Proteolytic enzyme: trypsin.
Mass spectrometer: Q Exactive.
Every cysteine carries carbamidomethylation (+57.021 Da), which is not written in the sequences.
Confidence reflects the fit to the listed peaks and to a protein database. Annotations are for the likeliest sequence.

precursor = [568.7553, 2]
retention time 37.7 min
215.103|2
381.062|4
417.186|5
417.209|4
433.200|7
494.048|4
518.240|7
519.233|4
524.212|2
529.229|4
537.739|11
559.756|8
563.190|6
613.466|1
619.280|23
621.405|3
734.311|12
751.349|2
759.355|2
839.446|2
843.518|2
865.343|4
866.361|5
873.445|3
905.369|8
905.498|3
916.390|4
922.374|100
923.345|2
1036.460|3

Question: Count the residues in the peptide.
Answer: A total of 9 residues.

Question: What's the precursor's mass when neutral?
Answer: Using (m/z − 1.00728) × 2, the mass is 1135.496 Da.

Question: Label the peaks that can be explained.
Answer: {"y3+ +EER": 433.200, "y4+ +W": 619.280, "y5+ +D": 734.311, "y6+ +M": 865.343, "y7+ +G": 922.374, "y8++ +L": 518.240, "precursor-H2O++": 559.756}

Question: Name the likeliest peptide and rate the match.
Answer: TLGMDWEER
Assignment confidence: very strong
Competing matches: nothing close

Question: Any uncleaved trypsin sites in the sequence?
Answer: No missed sites.

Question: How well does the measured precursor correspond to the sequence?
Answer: Using the theoretical m/z of 568.7557, one obtains an error of -0.7 ppm.